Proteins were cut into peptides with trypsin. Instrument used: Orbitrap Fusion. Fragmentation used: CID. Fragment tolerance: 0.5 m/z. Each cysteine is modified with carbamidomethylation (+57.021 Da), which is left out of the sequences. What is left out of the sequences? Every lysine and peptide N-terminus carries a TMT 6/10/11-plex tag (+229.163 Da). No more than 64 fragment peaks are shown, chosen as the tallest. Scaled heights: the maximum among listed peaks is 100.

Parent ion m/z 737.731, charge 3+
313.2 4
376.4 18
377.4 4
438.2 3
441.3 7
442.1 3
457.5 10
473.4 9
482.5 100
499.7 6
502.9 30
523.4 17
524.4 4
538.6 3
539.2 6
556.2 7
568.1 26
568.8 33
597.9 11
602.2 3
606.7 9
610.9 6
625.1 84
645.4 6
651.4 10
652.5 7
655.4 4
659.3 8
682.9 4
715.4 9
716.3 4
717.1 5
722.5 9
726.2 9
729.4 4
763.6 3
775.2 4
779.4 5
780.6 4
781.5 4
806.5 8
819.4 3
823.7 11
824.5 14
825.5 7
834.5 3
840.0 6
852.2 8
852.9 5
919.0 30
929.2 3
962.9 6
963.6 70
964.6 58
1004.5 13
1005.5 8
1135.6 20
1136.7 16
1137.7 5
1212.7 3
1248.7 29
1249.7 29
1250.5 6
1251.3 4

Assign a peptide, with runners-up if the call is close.
MGALLCEMIPSGAQFK
P(correct): 99%

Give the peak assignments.
376.4 → y1
377.4 → y1+i
482.5 → y7(2+)
502.9 → b7(2+)
523.4 → y2
524.4 → y2+i
568.1 → b8(2+)
625.1 → b9(2+)
651.4 → y3
715.4 → b5
716.3 → b5+i
722.5 → y4
779.4 → y5
919.0 → b15(2+)
963.6 → y7
1004.5 → b7
1005.5 → b7+i
1135.6 → b8
1136.7 → b8+i
1248.7 → b9

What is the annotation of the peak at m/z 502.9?
The ion b7(2+) gives the peak at m/z 502.9; it corresponds to the first 7 residues (MGALLCE), charge 2+.

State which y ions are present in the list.
y1, y2, y3, y4, y5 and y7.

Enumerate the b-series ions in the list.
b5, b7, b8, b9 and b15.